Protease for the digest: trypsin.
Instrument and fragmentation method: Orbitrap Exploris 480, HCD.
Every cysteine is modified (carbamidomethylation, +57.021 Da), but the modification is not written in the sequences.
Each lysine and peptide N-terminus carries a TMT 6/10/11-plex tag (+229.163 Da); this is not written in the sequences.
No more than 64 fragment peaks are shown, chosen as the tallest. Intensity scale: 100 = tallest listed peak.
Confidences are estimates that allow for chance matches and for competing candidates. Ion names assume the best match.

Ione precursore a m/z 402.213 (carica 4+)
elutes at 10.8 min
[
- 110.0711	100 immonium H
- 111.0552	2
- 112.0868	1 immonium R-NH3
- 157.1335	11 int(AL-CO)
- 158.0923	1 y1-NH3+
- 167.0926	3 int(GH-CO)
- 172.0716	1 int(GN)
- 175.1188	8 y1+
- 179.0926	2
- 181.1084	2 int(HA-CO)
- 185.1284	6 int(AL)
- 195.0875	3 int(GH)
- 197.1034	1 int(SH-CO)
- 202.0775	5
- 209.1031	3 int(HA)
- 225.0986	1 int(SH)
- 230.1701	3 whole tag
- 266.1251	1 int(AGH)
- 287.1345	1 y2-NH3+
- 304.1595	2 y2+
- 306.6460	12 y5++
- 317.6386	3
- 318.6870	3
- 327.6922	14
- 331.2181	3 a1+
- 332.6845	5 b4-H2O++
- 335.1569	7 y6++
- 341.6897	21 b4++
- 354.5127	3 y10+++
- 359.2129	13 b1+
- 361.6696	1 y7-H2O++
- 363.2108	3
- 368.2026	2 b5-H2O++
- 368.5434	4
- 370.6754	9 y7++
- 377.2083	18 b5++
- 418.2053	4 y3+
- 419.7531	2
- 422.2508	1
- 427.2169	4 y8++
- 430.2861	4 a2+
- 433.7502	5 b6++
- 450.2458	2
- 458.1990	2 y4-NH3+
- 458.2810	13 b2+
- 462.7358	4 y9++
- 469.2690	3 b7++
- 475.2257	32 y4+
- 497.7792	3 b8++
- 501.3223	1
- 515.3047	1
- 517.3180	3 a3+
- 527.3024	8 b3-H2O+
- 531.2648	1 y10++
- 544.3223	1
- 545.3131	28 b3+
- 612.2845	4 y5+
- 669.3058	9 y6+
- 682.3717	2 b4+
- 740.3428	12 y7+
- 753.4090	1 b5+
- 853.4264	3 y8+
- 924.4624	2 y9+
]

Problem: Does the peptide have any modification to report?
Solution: The answer is no.

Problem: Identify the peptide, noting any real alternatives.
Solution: EVSHALAGHGNER
Estimated confidence: almost certain